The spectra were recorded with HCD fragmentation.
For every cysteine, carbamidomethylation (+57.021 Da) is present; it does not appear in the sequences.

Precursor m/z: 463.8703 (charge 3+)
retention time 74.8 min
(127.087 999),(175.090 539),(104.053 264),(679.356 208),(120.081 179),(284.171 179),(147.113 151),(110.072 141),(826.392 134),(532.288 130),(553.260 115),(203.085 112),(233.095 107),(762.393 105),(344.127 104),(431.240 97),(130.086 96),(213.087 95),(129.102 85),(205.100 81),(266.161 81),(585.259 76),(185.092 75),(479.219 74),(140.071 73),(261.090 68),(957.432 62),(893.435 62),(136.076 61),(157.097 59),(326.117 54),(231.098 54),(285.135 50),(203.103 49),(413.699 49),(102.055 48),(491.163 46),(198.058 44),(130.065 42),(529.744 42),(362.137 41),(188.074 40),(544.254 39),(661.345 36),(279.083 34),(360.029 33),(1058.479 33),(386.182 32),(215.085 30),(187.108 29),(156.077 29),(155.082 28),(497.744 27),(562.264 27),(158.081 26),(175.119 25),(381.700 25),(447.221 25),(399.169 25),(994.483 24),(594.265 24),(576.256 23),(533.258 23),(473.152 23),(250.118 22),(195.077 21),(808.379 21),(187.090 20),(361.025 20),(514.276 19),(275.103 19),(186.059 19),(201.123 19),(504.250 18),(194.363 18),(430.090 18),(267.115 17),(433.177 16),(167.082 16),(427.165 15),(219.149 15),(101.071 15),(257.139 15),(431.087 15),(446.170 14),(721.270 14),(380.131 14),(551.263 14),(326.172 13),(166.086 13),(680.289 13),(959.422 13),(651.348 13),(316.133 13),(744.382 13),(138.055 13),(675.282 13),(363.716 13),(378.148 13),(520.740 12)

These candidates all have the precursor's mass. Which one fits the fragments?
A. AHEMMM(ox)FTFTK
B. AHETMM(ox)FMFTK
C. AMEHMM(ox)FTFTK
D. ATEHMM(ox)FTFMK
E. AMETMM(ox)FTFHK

Option E. Matched ions (b and y): 1 for A, 1 for B, 5 for C, 1 for D and 14 for E.

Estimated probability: 99%
Explained peaks:
147.113 → y1 +K
284.171 → y2 +H
431.240 → y3 +F
532.288 → y4 +T
679.356 → y5 +F
826.392 → y6 +M(ox)
413.699 → y6++
957.432 → y7 +M
479.219 → y7++
1058.479 → y8 +T
529.744 → y8++
594.265 → y9++ +E
203.085 → b2 +AM
433.177 → b4 +ET
129.102 → y1-H2O
130.086 → y1-NH3
266.161 → y2-H2O
514.276 → y4-H2O
661.345 → y5-H2O
762.393 → y6-CH4SO
808.379 → y6-H2O
381.700 → y6-CH4SO++
893.435 → y7-CH4SO
447.221 → y7-CH4SO++
994.483 → y8-CH4SO
497.744 → y8-CH4SO++
520.740 → y8-H2O++
562.264 → y9-CH4SO++
585.259 → y9-H2O++
175.090 → a2
203.103 → int. ET-CO
205.100 → int. TM-CO
213.087 → int. ET-H2O
215.085 → int. TM-H2O
231.098 → int. ET
233.095 → int. TM
257.139 → int. FH-CO
261.090 → int. ME
279.083 → int. MM(ox)
285.135 → int. FH
344.127 → int. MET-H2O
362.137 → int. MET
380.131 → int. TMM(ox)
386.182 → int. TFH
102.055 → imm(E)
104.053 → imm(M)
110.072 → imm(H)
120.081 → imm(F)